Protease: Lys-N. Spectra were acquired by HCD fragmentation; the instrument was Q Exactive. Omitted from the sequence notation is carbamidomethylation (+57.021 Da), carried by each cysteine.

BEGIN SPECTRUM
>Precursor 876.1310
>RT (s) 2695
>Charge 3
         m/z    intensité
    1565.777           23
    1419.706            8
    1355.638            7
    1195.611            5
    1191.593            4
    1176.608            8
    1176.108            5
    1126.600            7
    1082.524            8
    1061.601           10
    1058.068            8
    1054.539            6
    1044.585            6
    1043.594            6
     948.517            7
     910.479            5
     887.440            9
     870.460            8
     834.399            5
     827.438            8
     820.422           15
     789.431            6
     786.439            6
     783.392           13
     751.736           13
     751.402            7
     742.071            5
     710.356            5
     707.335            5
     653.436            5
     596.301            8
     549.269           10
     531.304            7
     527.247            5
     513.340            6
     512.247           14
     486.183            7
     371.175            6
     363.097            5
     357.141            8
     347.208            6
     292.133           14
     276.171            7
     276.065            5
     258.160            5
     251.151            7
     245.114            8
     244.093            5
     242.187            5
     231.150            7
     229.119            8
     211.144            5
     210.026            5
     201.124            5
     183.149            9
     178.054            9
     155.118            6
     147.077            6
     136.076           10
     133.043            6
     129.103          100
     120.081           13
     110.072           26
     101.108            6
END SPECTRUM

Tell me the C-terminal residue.
Residue: alanine (A).

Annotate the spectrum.
mz,ion
147.077,y2
512.247,y5
910.479,y8
1082.524,y10
1195.611,y11
1355.638,y12
1565.777,y14
783.392,y14++
1176.108,y22++
276.171,b2
347.208,b3
549.269,b5
707.335,b7
820.422,b8
948.517,b9
1061.601,b10
531.304,b10++
1058.068,b19++
1126.600,b20++
244.093,y3-H2O
258.160,b2-H2O
1043.594,b10-H2O
101.108,a1
870.460,precursor-NH3+++
183.149,int IP-CO
201.124,int LD-CO
211.144,int IP
229.119,int LD
242.187,int IK
251.151,int IH
371.175,int PIC
110.072,imm(H)
120.081,imm(F)
133.043,imm(C(cam))
1176.608,y22++ M+1

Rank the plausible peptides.
KFASDGTIKIPICIGDREIHLDGA
Estimated probability: 99%
Could also be: -

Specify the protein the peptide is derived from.
Delta-1-pyrroline-5-carboxylate dehydrogenase, mitochondrial (A0A1I8ITK9), residues 64 to 87 (not unique: other genes encoding it, 2).